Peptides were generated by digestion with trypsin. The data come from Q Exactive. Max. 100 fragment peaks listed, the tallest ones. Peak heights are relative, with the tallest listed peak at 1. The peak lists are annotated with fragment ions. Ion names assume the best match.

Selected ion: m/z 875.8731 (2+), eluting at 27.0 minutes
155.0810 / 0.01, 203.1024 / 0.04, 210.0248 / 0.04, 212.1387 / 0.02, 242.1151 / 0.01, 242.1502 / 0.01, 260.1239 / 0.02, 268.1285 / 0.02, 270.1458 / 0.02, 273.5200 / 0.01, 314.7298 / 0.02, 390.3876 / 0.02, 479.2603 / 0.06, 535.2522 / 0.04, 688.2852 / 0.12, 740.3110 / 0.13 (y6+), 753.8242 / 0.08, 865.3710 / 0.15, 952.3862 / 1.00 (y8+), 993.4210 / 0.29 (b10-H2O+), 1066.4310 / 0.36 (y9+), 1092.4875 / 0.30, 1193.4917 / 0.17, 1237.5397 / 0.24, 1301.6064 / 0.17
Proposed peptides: {"SPNTDGINPDSC[Carbamidomethyl]TNMK": "60%"}
Precursor neutral mass: 1749.732 Da